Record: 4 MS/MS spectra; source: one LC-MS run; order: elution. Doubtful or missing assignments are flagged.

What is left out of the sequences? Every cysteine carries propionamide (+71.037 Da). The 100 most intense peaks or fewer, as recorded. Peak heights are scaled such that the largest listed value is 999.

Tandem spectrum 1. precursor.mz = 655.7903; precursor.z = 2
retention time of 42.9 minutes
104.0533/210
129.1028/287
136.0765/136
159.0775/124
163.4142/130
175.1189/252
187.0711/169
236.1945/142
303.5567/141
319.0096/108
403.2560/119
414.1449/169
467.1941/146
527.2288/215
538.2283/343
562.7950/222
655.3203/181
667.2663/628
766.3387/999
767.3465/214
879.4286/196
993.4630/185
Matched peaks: 175.1189 (y1 +R); 467.1941 (y3 +M(diox)E); 538.2283 (y4 +A); 667.2663 (y5 +E); 766.3387 (y6 +V); 879.4286 (y7 +I); 993.4630 (y8 +N); 187.0711 (b2 +EG); 414.1449 (b4-H2O); 527.2288 (b5-H2O); 159.0775 (a2); 104.0533 (immonium M); 767.3465 (y6 13C)
Suggested sequence: EGMNIVEAM(diox)ER
Assignment confidence: 0.85
Modified residues: dioxidation on M9
Error: +1.4 ppm
Residues whose order the peaks leave open: E1-G2, M9-E10

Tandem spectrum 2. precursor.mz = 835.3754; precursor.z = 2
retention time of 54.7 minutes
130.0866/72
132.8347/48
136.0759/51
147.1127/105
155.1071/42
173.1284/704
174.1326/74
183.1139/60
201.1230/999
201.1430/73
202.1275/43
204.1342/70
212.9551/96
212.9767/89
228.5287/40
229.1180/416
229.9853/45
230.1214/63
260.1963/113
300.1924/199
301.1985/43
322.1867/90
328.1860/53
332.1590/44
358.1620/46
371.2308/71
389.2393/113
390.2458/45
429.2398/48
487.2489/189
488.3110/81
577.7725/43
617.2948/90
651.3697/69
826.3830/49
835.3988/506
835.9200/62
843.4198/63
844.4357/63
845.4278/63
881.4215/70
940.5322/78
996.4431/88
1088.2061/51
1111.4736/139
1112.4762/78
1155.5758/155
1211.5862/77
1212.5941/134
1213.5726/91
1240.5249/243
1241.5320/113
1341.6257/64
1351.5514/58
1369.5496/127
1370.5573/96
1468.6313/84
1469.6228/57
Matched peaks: 147.1127 (y1 +K); 260.1963 (y2 +L); 389.2393 (y3 +E); 488.3110 (y4 +V); 651.3697 (y5 +Y); 881.4215 (y7 +DD); 996.4431 (y8 +D); 1111.4736 (y9 +D); 1240.5249 (y10 +E); 1369.5496 (y11 +E); 1468.6313 (y12 +V); 201.1230 (b2 +SI); 300.1924 (b3 +V); 429.2398 (b4 +E); 130.0866 (y1-NH3); 371.2308 (y3-H2O); 1351.5514 (y11-H2O); 183.1139 (b2-H2O); 173.1284 (a2); 229.1180 (internal VE); 358.1620 (internal VEE); 136.0759 (immonium Y); 174.1326 (a2 13C); 202.1275 (b2 13C); 230.1214 (internal VE 13C); 301.1985 (b3 13C); 390.2458 (y3 13C); 1112.4762 (y9 13C); 1241.5320 (y10 13C); 1370.5573 (y11 13C); 1469.6228 (y12 13C)
Suggested sequence: SIVEEDDDDYVELK with an M+1 precursor
Assignment confidence: 0.99
Modified residues: none
Source protein: Lipopolysaccharide-responsive and beige-like anchor protein (LRBA, A0A3Q1MGD3)
Residues: 1100-1113
Residues whose order the peaks leave open: S1-I2

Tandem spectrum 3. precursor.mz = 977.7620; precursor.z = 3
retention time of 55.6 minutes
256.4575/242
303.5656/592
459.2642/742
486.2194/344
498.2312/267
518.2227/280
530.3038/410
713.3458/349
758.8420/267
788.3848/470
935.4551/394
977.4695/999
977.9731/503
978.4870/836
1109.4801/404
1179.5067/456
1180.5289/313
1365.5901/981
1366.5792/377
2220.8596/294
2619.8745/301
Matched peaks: 459.2642 (y4); 530.3038 (y5 +A); 788.3848 (y7 +EE); 935.4551 (y8 +F); 1365.5901 (y12); 486.2194 (b5); 713.3458 (b7 +IN)
Suggested sequence: AAVEDINPADDPNNQGEDEFEEAGQVR with an M+2 precursor
Assignment confidence: 0.70
Alternative assignments: AAVEDINPADDPN(deam)NQGEDEFEEAGQVR with an M+1 precursor (0.10); AAVEDINPADDPNN(deam)QGEDEFEEAGQVR with an M+1 precursor (0.05)
Deamidation and a 13C precursor both add about 1 Da.
Source protein: Golgi integral membrane protein 4 (GOLIM4, E1BAB5)
Residues: 542-568

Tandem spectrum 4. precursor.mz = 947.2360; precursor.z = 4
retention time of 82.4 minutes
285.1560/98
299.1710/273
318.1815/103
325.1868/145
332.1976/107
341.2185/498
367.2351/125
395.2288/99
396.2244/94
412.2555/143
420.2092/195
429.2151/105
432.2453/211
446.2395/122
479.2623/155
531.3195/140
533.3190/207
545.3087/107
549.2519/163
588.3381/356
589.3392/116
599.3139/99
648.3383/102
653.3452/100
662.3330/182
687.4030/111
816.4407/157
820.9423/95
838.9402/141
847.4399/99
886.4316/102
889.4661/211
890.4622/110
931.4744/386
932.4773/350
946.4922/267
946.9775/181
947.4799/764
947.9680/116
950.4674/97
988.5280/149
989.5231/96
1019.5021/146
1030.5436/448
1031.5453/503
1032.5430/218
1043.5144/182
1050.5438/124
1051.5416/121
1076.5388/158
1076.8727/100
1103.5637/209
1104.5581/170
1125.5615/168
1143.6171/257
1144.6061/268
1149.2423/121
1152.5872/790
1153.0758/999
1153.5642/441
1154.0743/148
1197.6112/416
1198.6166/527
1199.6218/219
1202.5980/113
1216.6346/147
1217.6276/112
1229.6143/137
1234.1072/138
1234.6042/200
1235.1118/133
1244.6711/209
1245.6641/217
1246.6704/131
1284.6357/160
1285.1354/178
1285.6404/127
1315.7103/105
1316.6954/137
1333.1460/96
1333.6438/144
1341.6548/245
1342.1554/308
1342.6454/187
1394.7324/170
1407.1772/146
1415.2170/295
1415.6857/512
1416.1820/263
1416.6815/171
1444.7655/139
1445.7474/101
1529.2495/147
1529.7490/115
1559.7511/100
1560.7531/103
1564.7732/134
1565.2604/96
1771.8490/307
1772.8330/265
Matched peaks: 420.2092 (y4); 549.2519 (y5 +E); 662.3330 (y6 +L); 889.4661 (y8 +NL); 988.5280 (y9 +V); 1103.5637 (y10 +D); 1216.6346 (y11 +I); 1559.7511 (y14 +NND); 1771.8490 (y16 +PD); 886.4316 (y16++); 950.4674 (y17++ +K); 1152.5872 (y21++); 1234.1072 (y22++ +Y); 1284.6357 (y23++ +T); 1341.6548 (y24++ +N); 1415.2170 (y25++ +F); 1019.5021 (y27+++ +NL); 341.2185 (b3 +LNL); 412.2555 (b4 +A); 1198.6166 (y11-H2O); 1333.1460 (y24-NH3++); 395.2288 (b4-NH3); 285.1560 (internal VAN); 299.1710 (internal NLA); 318.1815 (internal AFV); 332.1976 (internal LAF); 446.2395 (internal NLAF); 533.3190 (internal PGLHK); 890.4622 (y8 13C); 989.5231 (y9 13C); 1104.5581 (y10 13C); 1199.6218 (y11-H2O 13C); 1217.6276 (y11 13C); 1234.6042 (y22++ 13C); 1235.1118 (y22++ 13C2); 1285.1354 (y23++ 13C); 1285.6404 (y23++ 13C2); 1333.6438 (y24-NH3++ 13C); 1342.1554 (y24++ 13C); 1342.6454 (y24++ 13C2); 1560.7531 (y14 13C)
Suggested sequence: LNLAFVANLFNTYPGLHKPDNNDIDVNLLEGESK with an M+1 precursor
Assignment confidence: 0.95
Modified residues: none
Source protein: Plastin-1 (PLS1, A6H742)
Residues: 364-397
Residues whose order the peaks leave open: L1-L3, F5-A7, N8-L9, P14-H17, P19-D20, N21-D23, N27-L28, G31-K34

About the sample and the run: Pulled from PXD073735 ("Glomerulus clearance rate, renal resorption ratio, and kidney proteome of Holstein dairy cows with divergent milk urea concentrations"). Sample organism: Bos taurus. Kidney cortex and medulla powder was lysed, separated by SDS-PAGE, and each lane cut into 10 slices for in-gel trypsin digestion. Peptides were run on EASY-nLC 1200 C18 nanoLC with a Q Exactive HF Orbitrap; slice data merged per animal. Sample conditions: strain: German Holstein; material: kidney cortex and medulla; medium: total mixed ration, 15% crude protein. Proteins were cut into peptides with trypsin. Recorded on Q Exactive HF.